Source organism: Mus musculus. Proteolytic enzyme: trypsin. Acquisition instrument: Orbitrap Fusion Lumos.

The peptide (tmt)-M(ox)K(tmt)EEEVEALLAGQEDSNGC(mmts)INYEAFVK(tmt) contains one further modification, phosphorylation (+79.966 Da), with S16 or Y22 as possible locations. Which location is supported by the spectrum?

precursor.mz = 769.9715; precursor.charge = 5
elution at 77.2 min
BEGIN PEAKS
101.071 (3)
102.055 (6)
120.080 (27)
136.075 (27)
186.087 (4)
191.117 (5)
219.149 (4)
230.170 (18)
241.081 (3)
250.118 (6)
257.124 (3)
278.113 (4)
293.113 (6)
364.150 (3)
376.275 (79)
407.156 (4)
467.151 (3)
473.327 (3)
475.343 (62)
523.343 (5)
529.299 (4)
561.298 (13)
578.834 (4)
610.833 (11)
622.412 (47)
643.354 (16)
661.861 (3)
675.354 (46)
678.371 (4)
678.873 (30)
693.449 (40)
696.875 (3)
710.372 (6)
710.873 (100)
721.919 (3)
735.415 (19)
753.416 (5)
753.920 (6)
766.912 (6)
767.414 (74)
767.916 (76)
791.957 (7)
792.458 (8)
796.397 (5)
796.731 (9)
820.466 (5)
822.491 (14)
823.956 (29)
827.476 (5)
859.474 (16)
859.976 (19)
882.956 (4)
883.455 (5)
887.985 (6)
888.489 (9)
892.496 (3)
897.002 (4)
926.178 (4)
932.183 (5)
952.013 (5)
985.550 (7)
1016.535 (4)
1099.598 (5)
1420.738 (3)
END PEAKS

What is seen for y6 at 985.550 and y7 at 1099.598 fits S16 and does not fit Y22. The residue carrying it is S16: (tmt)-M(ox)K(tmt)EEEVEALLAGQEDS(ph)NGC(mmts)INYEAFVK(tmt).

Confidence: 0.98
Assignments: 101.071 [imm Q] | 102.055 [imm E] | 120.080 [imm F] | 136.075 [imm Y] | 186.087 [internal-GQ] | 230.170 [cleaved tag] | 250.118 [internal-NY-CO] | 257.124 [internal-AGQ] | 278.113 [internal-NY] | 293.113 [internal-YE] | 364.150 [internal-YEA] | 376.275 [y1] | 407.156 [internal-NYE] | 475.343 [y2] | 561.298 [b5²⁺] | 610.833 [b6²⁺] | 622.412 [y3] | 675.354 [b7²⁺] | 693.449 [y4] | 710.873 [b8²⁺] | 767.414 [b9²⁺] | 767.916 [b9²⁺ isotope] | 822.491 [y5] | 823.956 [b10²⁺] | 859.474 [b11²⁺] | 859.976 [b11²⁺ isotope] | 887.985 [b12²⁺] | 888.489 [b12²⁺ isotope] | 952.013 [b13²⁺] | 985.550 [y6] | 1016.535 [b14²⁺] | 1099.598 [y7] | 1420.738 [b8]